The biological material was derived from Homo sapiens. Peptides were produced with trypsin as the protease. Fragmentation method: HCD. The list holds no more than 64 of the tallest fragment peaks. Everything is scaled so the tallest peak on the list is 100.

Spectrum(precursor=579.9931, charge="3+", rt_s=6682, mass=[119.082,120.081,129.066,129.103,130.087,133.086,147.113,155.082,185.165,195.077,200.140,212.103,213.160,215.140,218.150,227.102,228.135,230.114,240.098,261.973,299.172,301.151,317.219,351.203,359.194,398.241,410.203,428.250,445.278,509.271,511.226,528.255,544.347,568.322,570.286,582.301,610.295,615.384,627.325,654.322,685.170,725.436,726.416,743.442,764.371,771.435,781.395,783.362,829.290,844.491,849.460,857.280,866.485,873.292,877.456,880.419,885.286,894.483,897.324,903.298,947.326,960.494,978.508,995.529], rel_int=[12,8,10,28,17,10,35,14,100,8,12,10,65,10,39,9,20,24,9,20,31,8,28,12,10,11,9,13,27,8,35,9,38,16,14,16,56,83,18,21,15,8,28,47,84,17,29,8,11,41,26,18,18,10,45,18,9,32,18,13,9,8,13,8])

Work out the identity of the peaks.
147.113: y1 | 218.150: y2 | 317.219: y3 | 445.278: y4 | 544.347: y5 | 615.384: y6 | 743.442: y7 | 844.491: y8 | 528.255: b4 | 627.325: b5 | 781.395: b7 | 894.483: b8 | 995.529: b9 | 129.103: y1-H2O | 130.087: y1-NH3 | 200.140: y2-H2O | 428.250: y4-NH3 | 726.416: y7-NH3 | 240.098: b2-NH3 | 511.226: b4-NH3 | 610.295: b5-NH3 | 764.371: b7-NH3 | 877.456: b8-NH3 | 978.508: b9-NH3 | 866.485: a8 | 155.082: internal PG | 212.103: internal TQ-H2O | 215.140: internal LT | 228.135: internal VQ | 230.114: internal TQ | 299.172: internal QAV | 301.151: internal TQA | 398.241: internal AVQV

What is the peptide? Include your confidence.
QQDRVPGLTQAVQVAK
Certainty: 99%
Other possibilities: n/a

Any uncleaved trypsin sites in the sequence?
Missed cleavage count: 1; located after R4.

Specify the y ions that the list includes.
y1, y2, y3, y4, y5, y6, y7 and y8.